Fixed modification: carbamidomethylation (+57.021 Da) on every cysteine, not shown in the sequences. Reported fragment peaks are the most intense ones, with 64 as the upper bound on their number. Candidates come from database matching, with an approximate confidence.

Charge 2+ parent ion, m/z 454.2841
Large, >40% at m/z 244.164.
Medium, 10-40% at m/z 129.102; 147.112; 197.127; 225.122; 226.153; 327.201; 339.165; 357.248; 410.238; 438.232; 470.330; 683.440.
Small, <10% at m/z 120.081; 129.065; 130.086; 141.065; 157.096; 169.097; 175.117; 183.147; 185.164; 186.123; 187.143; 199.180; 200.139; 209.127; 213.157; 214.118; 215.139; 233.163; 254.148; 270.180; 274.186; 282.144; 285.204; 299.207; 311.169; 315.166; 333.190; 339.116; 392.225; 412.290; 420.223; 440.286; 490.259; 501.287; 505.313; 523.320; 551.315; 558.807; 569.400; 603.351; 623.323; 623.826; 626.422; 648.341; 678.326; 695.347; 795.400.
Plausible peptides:
- (-18.01)-ELGGVIIPK, probability 75%
- other, probability 25%
Fragment ions: 147.11 -> y_1, 244.16 -> y_2, 357.25 -> y_3, 470.33 -> y_4, 569.40 -> y_5, 285.20 -> y_5++, 626.42 -> y_6, 683.44 -> y_7, 225.12 -> b_2, 282.14 -> b_3, 339.17 -> b_4, 438.23 -> b_5, 551.32 -> b_6, 129.10 -> y_1-H2O, 130.09 -> y_1-NH3, 226.15 -> y_2-H2O, 420.22 -> b_5-H2O, 197.13 -> a_2, 254.15 -> a_3, 311.17 -> a_4, 410.24 -> a_5, 523.32 -> a_6, 157.10 -> int(GV), 185.16 -> int(VI-CO), 213.16 -> int(VI), 214.12 -> int(GGV), 270.18 -> int(GVI), 327.20 -> int(LGGV)

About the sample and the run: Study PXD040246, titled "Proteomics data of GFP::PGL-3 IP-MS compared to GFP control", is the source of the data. Material from Caenorhabditis elegans was analysed. Conditions of this sample: material: embryos; treatment: heat stress (26 °C); extract: GFP-Trap immunoprecipitation. Protease used: trypsin. Run on Orbitrap Exploris 480, fragmented with HCD.